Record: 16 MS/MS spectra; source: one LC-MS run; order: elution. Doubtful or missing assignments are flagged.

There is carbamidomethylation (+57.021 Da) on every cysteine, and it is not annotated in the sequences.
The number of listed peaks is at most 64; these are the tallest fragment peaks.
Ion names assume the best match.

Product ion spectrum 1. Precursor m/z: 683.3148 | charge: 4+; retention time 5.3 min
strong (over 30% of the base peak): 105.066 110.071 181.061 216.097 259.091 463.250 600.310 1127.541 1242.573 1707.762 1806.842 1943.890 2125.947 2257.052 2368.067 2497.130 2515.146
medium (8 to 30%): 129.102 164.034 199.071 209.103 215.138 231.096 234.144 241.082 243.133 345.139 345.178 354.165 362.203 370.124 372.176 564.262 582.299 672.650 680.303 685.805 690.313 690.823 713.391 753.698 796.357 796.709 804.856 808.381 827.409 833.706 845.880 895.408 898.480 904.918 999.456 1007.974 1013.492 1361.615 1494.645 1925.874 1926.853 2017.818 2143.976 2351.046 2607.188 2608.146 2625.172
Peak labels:
y2: 234.144
y3: 362.203
y4: 463.250
y5: 600.310
y6: 713.391
y8: 898.480
y9: 1013.492
y10: 1127.541
y11: 1242.573
y12++: 690.313
y13: 1494.645
y14++: 804.856
y15: 1707.762
y16: 1806.842
y17: 1943.890
y18++: 1007.974
y19: 2143.976
y20: 2257.052
y22: 2515.146
b2: 216.097
b3: 345.139
b18: 2017.818
b22: 2497.130
y1-H2O: 129.102
y3-NH3: 345.178
y5-H2O: 582.299
y12-H2O: 1361.615
y15-NH3++: 845.880
y16-NH3++: 895.408
y17-H2O: 1925.874
y17-NH3: 1926.853
y18-NH3++: 999.456
y19-H2O: 2125.947
y21-H2O: 2368.067
y23-H2O: 2625.172
b2-NH3: 199.071
b21-H2O: 2351.046
internal AH: 209.103
internal EL-CO: 215.138
internal EE-CO: 231.096
internal EE-H2O: 241.082
internal EL: 243.133
internal EE: 259.091
internal EEL-H2O: 354.165
internal EEL: 372.176
imm(H): 110.071
Top hit: SQEELEAHVVNDHDNDANIHTQSK (confidence 0.99)
Mass error: +0.9 ppm
Explained intensity: 79%
Measured neutral mass: 2729.230 Da

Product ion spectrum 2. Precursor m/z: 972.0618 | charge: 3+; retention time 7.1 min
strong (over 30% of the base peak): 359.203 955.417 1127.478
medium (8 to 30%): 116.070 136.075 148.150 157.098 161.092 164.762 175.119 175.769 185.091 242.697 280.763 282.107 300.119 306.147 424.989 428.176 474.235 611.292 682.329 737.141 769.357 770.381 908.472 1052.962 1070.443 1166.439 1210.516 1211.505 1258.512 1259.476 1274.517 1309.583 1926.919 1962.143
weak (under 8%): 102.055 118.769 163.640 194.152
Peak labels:
y1: 175.119
y3: 359.203
y4: 474.235
y5: 611.292
y5++: 306.147
y6: 682.329
y7: 769.357
y9: 955.417
y10: 1070.443
y11: 1127.478
y12: 1258.512
a2: 161.092
internal SP-CO: 157.098
internal SP: 185.091
internal PSD-H2O: 282.107
internal PSD: 300.119
internal PSDGA: 428.176
imm(E): 102.055
imm(Y): 136.075
Top hit: TSPSDGAM[+15.9949]ANYESTEVMGDGESAHDSPR (confidence 0.85); or other (confidence 0.15)
Mass error: -1.0 ppm
Explained intensity: 65%
Measured neutral mass: 2913.164 Da

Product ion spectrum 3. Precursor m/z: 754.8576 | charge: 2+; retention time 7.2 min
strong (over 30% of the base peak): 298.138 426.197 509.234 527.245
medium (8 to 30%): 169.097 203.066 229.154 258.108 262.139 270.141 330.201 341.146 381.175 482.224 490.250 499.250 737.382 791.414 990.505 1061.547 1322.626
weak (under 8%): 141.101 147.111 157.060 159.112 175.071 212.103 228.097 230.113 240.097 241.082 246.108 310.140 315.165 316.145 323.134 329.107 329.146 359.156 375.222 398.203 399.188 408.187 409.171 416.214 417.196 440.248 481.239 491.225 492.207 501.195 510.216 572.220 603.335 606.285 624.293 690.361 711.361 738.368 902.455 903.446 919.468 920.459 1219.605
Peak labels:
y1: 147.111
y2: 262.139
y3: 375.222
y4: 490.250
y5: 603.335
y6: 690.361
y7: 791.414
y8: 919.468
y9: 990.505
y10: 1061.547
y12: 1219.605
b2: 203.066
y8-NH3: 902.455
b4-H2O: 329.107
b6-H2O: 501.195
b7-H2O: 572.220
a2: 175.071
Top hit: SDSGTAAQTSLDIDK (confidence 0.99)
Mass error: +0.3 ppm
Explained intensity: 20%
Measured neutral mass: 1507.701 Da

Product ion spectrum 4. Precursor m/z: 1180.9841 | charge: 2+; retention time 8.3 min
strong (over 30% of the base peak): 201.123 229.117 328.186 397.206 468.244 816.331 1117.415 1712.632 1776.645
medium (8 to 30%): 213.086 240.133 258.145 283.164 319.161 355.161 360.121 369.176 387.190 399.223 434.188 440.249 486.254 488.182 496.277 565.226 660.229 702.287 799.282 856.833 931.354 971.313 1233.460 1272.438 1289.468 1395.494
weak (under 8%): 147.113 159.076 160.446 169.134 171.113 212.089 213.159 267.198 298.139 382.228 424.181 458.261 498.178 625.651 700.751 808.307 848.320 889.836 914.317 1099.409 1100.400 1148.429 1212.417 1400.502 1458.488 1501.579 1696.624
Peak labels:
y1: 147.113
y3: 319.161
y4: 434.188
y5: 565.226
y6: 702.287
y7: 816.331
y8: 931.354
y10: 1117.415
y12: 1289.468
y16: 1776.645
b2: 229.117
b3: 328.186
b4: 399.223
b5: 486.254
y10-H2O: 1099.409
y10-NH3: 1100.400
y12-NH3: 1272.438
y13-NH3: 1400.502
y13-NH3++: 700.751
y16-CH4SO: 1712.632
b5-H2O: 468.244
a2: 201.123
a5: 458.261
internal AS: 159.076
internal VA: 171.113
internal PD: 213.086
internal LV: 213.159
internal VAS-H2O: 240.133
internal VAS: 258.145
internal PDM[+15.9949]: 360.121
internal PDM[+15.9949]Q: 488.182
internal DNHM: 498.178
internal PDM[+15.9949]QGD: 660.229
Top hit: DLVASVPDM[+15.9949]QGDGEDNHMDGDK (confidence 0.99)
Mass error: +0.2 ppm
Explained intensity: 73%
Measured neutral mass: 2359.954 Da

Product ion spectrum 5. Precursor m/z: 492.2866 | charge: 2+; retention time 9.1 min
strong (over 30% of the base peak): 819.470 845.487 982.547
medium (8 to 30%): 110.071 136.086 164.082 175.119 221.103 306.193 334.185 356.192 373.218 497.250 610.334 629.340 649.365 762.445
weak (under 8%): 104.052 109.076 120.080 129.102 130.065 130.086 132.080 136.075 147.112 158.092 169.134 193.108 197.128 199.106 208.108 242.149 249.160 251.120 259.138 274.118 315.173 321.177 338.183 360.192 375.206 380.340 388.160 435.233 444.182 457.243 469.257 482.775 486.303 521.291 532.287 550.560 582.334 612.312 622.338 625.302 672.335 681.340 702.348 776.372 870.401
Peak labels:
y1: 175.119
y2: 338.183
y3: 435.233
y4: 532.287
y5: 629.340
y5++: 315.173
b3: 242.149
y1-NH3: 158.092
y5-NH3: 612.312
imm(Y): 136.075
Top hit: GALLPPPYR (confidence 0.90)
Mass error: -1.4 ppm
Explained intensity: 11%
Measured neutral mass: 982.559 Da

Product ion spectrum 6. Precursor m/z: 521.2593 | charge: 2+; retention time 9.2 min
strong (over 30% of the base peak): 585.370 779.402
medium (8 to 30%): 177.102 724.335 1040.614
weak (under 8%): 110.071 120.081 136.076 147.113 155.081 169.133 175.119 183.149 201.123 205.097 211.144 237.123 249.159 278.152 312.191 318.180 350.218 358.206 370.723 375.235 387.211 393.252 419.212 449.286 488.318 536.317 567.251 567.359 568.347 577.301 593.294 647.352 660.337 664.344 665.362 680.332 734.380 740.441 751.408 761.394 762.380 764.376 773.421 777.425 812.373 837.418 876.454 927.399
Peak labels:
y1: 147.113
y2: 278.152
y5: 577.301
y6: 724.335
y7: 837.418
y7++: 419.212
b2: 205.097
b3: 318.180
y6-CH4SO: 660.337
y7-CH4SO: 773.421
y7-CH4SO++: 387.211
a2: 177.102
imm(F): 120.081
Top hit: GFIM[+15.9949]AEVMK (confidence 0.90)
Mass error: +0.5 ppm
Explained intensity: 15%
Measured neutral mass: 1040.504 Da

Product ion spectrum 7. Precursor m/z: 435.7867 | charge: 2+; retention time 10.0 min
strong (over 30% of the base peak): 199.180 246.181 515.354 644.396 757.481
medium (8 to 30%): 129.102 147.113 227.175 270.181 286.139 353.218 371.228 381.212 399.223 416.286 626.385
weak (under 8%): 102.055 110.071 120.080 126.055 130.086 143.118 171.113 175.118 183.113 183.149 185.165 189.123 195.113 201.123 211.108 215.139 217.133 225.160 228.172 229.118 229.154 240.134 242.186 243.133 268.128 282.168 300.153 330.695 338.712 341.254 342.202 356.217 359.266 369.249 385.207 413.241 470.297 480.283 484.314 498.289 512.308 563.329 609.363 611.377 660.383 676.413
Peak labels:
y1: 147.113
y2: 246.181
y5: 515.354
y6: 644.396
y7: 757.481
b2: 227.175
b3: 356.217
b4: 413.241
y1-H2O: 129.102
y1-NH3: 130.086
y2-H2O: 228.172
y2-NH3: 229.154
y6-H2O: 626.385
a2: 199.180
internal GL-CO: 143.118
internal GL: 171.113
internal IE-CO: 215.139
internal IE: 243.133
internal GLV: 270.181
internal IEG: 300.153
internal GLVV: 369.249
internal EGLV: 399.223
imm(E): 102.055
Top hit: LIEGLVVK (confidence 0.50); or IIDIGLVK (confidence 0.40)
More than one sequence is compatible with the scan.
Measured neutral mass: 869.559 Da

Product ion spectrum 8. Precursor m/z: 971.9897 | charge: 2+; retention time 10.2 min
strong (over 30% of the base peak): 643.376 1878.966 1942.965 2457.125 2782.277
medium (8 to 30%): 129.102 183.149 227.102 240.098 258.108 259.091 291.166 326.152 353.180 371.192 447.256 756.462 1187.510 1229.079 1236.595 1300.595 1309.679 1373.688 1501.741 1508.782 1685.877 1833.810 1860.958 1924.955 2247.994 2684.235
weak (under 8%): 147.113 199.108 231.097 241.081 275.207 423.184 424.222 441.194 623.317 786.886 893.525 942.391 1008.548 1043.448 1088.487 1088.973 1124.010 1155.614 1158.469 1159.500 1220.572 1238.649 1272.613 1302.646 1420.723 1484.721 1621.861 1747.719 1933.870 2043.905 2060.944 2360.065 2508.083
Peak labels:
y1: 147.113
y3: 291.166
y5: 447.256
y7: 643.376
y8: 756.462
y9: 893.525
y10: 1008.548
y11: 1155.614
y12: 1302.646
y13: 1373.688
y14: 1501.741
y15++: 786.886
y16: 1685.877
b2: 258.108
b3: 371.192
b10: 1187.510
b11: 1300.595
y1-H2O: 129.102
y12-CH4SO: 1238.649
y13-CH4SO: 1309.679
y14-NH3: 1484.721
y15-CH4SO: 1508.782
y16-CH4SO: 1621.861
b2-H2O: 240.098
b2-NH3: 241.081
b3-H2O: 353.180
b4-H2O: 424.222
b6-H2O: 623.317
b11-CH4SO: 1236.595
precursor: 1942.965
Top hit: EQLAQAM[+15.9949]FDHIPVGVGSK (confidence 0.99)
Mass error: +1.5 ppm
Explained intensity: 52%
Measured neutral mass: 1941.965 Da

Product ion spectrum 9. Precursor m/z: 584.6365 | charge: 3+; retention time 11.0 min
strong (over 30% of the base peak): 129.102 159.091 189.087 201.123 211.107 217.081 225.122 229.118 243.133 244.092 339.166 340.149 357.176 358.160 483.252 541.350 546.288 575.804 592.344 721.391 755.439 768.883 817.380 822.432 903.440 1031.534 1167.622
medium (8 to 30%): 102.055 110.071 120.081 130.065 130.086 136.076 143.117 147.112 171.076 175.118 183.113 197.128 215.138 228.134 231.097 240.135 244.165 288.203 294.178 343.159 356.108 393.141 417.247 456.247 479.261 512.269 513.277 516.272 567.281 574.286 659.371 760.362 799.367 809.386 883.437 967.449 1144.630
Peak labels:
y1: 147.112
y2: 294.178
y3++: 183.113
y4: 479.261
y4++: 240.135
y5: 592.344
y6: 721.391
y7: 822.432
b5: 574.286
b6: 760.362
b7: 817.380
y1-H2O: 129.102
y1-NH3: 130.086
b2-H2O++: 120.081
b7-H2O: 799.367
a5: 546.288
internal EIN-H2O: 339.166
internal EIN: 357.176
imm(E): 102.055
imm(W): 159.091
Top hit: KQETSWGLTEINAFK (confidence 0.99)
Mass error: -0.8 ppm
Explained intensity: 36%
Measured neutral mass: 1750.888 Da

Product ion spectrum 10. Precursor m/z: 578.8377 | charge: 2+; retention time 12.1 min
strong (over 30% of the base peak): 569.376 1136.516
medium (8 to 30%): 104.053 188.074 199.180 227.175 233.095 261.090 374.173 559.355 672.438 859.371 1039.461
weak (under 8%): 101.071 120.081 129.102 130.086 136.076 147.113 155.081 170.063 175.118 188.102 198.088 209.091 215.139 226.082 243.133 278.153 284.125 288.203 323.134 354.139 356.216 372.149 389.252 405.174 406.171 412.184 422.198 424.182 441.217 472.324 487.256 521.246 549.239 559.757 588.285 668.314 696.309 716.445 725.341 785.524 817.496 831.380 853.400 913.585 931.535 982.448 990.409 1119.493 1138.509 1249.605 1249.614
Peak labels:
y1: 175.118
y2: 288.203
y3: 389.252
y5: 559.355
y6: 672.438
y7: 785.524
y8: 913.585
b3: 372.149
b2-H2O: 226.082
b3-H2O: 354.139
imm(Q): 101.071
Top hit: ENQILGITLR (confidence 0.90)
Mass error: -0.3 ppm
Explained intensity: 13%
Measured neutral mass: 1155.661 Da
Probably co-isolated: MELIIPGEQHFYMK (3+, m/z 579.29): y1 147.113, b2 261.090, y2 278.153, b3 374.173, y3 441.217, b4 487.256, y4 588.285, y5 725.341, y6 853.400, y7 982.448, y8 1039.461, y9 1136.516, y10 1249.605

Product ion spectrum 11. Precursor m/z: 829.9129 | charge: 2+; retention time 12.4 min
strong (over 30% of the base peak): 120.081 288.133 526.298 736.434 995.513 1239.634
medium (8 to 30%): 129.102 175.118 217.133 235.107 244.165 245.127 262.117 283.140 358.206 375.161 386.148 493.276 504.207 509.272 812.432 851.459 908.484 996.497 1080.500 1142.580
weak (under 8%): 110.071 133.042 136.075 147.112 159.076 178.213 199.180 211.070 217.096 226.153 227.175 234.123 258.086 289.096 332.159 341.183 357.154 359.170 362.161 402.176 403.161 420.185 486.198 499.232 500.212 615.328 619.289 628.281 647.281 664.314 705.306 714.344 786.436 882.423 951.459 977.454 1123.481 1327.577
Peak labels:
y1: 147.112
y2: 244.165
y3: 358.206
y5: 526.298
y7: 736.434
y8: 851.459
y9: 908.484
y10: 995.513
y11: 1142.580
y12: 1239.634
b2: 159.076
b4: 420.185
y1-H2O: 129.102
y2-H2O: 226.153
y3-NH3: 341.183
y5-NH3: 509.272
b3-H2O: 288.133
b4-H2O: 402.176
b4-NH3: 403.161
b5-H2O: 499.232
b5-NH3: 500.212
b6-NH3: 647.281
internal FS-H2O: 217.096
internal PF-CO: 217.133
internal FN-CO: 234.123
internal FS: 235.107
internal PF: 245.127
internal FN: 262.117
internal PAN: 283.140
internal PFS: 332.159
internal FNP: 359.170
internal PLPAN: 493.276
internal PFSGD: 504.207
imm(F): 120.081
Top hit: GTFNPFSGDPLPANPK (confidence 0.99)
Mass error: +0.7 ppm
Explained intensity: 77%
Measured neutral mass: 1657.811 Da

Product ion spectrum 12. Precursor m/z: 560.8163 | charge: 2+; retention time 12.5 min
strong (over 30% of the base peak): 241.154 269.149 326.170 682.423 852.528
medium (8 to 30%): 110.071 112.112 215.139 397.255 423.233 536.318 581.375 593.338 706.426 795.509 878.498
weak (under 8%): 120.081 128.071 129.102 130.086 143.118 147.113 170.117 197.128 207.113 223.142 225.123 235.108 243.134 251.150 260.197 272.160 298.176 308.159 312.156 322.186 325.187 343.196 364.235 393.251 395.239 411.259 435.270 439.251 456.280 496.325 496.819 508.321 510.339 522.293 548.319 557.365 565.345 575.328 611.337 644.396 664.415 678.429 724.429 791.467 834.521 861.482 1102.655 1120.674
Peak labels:
y1: 147.113
y2: 260.197
y5: 557.365
y6: 644.396
y7: 791.467
y8: 878.498
b2: 243.134
y1-H2O: 129.102
y1-NH3: 130.086
b2-H2O: 225.123
b3-H2O: 312.156
a2: 215.139
imm(F): 120.081
Top hit: ELSFSPSLLK (confidence 0.90)
Mass error: +0.4 ppm
Explained intensity: 10%
Measured neutral mass: 1119.618 Da

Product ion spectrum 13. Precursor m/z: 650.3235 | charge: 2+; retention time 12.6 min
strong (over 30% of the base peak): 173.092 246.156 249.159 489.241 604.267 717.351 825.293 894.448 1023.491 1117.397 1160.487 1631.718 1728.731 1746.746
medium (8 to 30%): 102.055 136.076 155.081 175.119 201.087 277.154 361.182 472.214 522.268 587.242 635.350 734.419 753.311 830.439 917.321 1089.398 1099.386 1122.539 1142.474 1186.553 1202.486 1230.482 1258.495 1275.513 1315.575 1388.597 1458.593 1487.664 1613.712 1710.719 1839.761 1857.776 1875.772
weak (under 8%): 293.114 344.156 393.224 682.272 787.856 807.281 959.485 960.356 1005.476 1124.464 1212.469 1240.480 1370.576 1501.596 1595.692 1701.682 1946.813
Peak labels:
y1: 175.119
y2: 246.156
y3: 393.224
y4: 522.268
y5: 635.350
y6: 734.419
y7: 894.448
y8: 1023.491
y9: 1186.553
b2: 277.154
y8-H2O: 1005.476
a2: 249.159
imm(E): 102.055
imm(Y): 136.076
Top hit: LYECVLEFAR (confidence 0.99)
Mass error: -0.4 ppm
Explained intensity: 28%
Measured neutral mass: 1298.632 Da

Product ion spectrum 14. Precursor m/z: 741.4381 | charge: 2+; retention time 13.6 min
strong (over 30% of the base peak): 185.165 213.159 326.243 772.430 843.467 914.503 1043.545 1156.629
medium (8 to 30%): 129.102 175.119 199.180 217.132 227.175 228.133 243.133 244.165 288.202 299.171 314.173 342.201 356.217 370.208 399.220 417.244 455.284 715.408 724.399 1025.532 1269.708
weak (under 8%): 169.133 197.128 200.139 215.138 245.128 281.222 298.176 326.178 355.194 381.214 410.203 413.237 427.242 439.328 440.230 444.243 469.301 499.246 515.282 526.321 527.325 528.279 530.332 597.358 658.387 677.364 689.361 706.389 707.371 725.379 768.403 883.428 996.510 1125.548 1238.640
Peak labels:
y1: 175.119
y2: 288.202
y3: 417.244
y4: 530.332
y5: 658.387
y6: 715.408
y7: 772.430
y8: 843.467
y9: 914.503
y10: 1043.545
y11: 1156.629
y12: 1269.708
b2: 213.159
b3: 326.243
b4: 439.328
y10-H2O: 1025.532
a2: 185.165
internal LI-CO: 199.180
internal LE-CO: 215.138
internal LI: 227.175
internal LE: 243.133
internal GQI: 299.171
internal ILE: 356.217
internal LILE: 469.301
Top hit: VLILEAAGGQIELR (confidence 0.99)
Mass error: +0.2 ppm
Explained intensity: 75%
Measured neutral mass: 1480.862 Da

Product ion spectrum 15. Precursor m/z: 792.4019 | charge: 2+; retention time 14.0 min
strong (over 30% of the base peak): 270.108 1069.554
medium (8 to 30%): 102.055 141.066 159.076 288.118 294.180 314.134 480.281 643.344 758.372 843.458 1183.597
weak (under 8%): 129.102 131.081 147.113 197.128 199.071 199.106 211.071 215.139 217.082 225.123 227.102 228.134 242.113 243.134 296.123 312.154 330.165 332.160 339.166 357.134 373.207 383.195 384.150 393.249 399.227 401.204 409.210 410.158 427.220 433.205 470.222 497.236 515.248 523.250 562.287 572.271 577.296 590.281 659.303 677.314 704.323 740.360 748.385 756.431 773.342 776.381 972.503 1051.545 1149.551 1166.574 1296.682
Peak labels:
y1: 147.113
y2: 294.180
y3: 393.249
y4: 480.281
y5: 643.344
y6: 756.431
y7: 843.458
y8: 972.503
y9: 1069.554
y10: 1183.597
y11: 1296.682
b2: 159.076
b3: 288.118
b4: 401.204
b5: 515.248
y1-H2O: 129.102
y9-H2O: 1051.545
y10-NH3: 1166.574
b2-H2O: 141.066
b3-H2O: 270.108
b4-H2O: 383.195
b5-H2O: 497.236
a2: 131.081
a4: 373.207
internal SE-H2O: 199.071
internal PE-CO: 199.106
internal EL-CO: 215.139
internal SE: 217.082
internal EL-H2O: 225.123
internal PE: 227.102
internal LN: 228.134
internal EL: 243.134
internal PES-H2O: 296.123
internal SEL-H2O: 312.154
internal PES: 314.134
internal SEL: 330.165
internal PESI: 427.220
internal PESIY: 590.281
internal PESIYS: 677.314
imm(E): 102.055
Top hit: ASELNPESIYSVFK (confidence 0.99)
Mass error: +0.9 ppm
Explained intensity: 83%
Measured neutral mass: 1582.789 Da

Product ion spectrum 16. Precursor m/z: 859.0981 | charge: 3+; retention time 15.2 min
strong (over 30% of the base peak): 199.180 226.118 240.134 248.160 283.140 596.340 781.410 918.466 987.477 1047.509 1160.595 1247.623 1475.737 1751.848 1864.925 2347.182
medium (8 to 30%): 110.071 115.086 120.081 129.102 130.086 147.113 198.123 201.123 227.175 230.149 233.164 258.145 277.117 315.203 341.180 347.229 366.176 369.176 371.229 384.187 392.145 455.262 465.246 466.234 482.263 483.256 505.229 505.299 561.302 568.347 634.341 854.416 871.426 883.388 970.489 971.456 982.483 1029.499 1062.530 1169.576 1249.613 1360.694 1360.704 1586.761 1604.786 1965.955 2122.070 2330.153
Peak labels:
y1: 147.113
y4: 561.302
b4: 466.234
b7: 871.426
b8: 970.489
y1-H2O: 129.102
y1-NH3: 130.086
y16-NH3++: 982.483
b7-NH3: 854.416
imm(H): 110.071
imm(F): 120.081
Top hit: QHLSEYLVLFQENQDVAWLDK (confidence 0.75); or SLPQHRFPATGLQQEEFDVFTK (confidence 0.05); or other (confidence 0.20)
More than one sequence is compatible with the scan.
Measured neutral mass: 2574.272 Da
Probably co-isolated: LLPQGTVIFEDISIEHFEGTVTK (3+, m/z 858.46): b2 227.175, y2 248.160, y3 347.229, y6 634.341, y7 781.410, y8 918.466, y9 1047.509, y10 1160.595, y11 1247.623, y12 1360.704, y13 1475.737, y15 1751.848, y16 1864.925, y19 2122.070, y21 2347.182

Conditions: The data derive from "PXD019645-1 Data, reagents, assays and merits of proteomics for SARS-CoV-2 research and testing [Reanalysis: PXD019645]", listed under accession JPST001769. Protease used: trypsin. The data come from Orbitrap Fusion Lumos.